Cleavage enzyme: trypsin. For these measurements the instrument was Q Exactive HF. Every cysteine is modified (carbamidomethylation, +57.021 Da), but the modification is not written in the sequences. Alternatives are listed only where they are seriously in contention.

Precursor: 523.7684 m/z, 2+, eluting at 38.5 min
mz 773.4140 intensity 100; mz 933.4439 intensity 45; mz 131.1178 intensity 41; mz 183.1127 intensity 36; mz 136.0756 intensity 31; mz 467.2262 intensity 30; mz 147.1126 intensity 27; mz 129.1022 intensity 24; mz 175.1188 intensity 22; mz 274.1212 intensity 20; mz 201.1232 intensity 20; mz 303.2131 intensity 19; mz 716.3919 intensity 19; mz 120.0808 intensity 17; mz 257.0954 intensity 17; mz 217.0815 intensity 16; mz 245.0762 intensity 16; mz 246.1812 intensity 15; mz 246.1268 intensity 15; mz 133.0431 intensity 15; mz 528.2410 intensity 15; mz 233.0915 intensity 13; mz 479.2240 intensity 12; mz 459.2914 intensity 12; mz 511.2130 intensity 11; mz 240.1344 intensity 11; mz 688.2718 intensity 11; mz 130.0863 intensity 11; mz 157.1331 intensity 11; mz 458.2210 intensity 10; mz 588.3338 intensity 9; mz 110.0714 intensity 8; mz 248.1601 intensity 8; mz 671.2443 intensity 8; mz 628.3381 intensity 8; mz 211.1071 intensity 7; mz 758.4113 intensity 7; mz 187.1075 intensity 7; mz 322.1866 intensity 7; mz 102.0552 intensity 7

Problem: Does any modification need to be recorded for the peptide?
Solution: Modifications to report: none.

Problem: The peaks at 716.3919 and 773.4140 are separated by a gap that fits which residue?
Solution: It works out to 57.0221, which fits glycine (G) (residue mass 57.0215).

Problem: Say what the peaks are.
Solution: 147.1126 is y1, 246.1812 is y2, 459.2914 is y4, 588.3338 is y5, 716.3919 is y7, 773.4140 is y8, 933.4439 is y9, 467.2262 is y9 2+, 274.1212 is b2, 129.1022 is y1-H2O, 130.0863 is y1-NH3, 458.2210 is y9-H2O 2+, 246.1268 is a2, 102.0552 is imm(E), 133.0431 is imm(C(cam))

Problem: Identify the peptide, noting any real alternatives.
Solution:
1) ICGGAENVVK - confident

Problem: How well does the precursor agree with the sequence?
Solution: Compared with the calculated m/z (523.7686), the error amounts to -0.4 ppm.

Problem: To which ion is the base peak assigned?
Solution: It is y8 at m/z 773.4140: the last 8 residues (GGAENVVK), charge 1+.

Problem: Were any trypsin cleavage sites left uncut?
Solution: Missed cleavages: none.

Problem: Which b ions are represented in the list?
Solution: b2.